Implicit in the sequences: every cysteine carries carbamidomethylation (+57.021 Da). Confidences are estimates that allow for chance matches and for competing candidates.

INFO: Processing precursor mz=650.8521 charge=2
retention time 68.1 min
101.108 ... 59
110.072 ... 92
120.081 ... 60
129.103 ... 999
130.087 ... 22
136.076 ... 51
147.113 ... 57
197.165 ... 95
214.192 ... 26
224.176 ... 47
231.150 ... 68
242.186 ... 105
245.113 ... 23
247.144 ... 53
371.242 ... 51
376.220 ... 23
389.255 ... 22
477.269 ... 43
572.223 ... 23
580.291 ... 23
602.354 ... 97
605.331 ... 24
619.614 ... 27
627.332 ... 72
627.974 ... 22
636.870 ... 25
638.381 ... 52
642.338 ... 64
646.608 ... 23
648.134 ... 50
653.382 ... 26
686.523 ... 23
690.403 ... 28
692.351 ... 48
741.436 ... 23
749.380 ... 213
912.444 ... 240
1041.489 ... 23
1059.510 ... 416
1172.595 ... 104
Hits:
1. KIFYGSQTGTAK | very strong
Modified residues: none | Calculated monoisotopic mass: 1299.6823 Da | Matched intensity: 74% | Source protein: S-adenosyl-L-methionine-dependent tRNA 4-demethylwyosine synthase TYW1 (TYW1, Q9NV66) | Organism: Homo sapiens | Observed mass: 1299.690 Da | Order taken from the database: G5-S6, G9-A11
Peak annotations: [(101.108, "a1"), (120.081, "F immonium"), (129.103, "y1-H2O"), (130.087, "y1-NH3"), (136.076, "Y immonium"), (147.113, "y1"), (214.192, "a2"), (224.176, "b2-H2O"), (242.186, "b2"), (371.242, "b3-H2O"), (376.220, "y4"), (389.255, "b3"), (477.269, "y5"), (605.331, "y6"), (642.338, "precursor-NH3²⁺"), (749.380, "y8"), (912.444, "y9"), (1059.510, "y10"), (1172.595, "y11")]

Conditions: The sample was prepared from Homo sapiens. The sample: material: glioblastoma cell line cells. The data were collected using HCD fragmentation.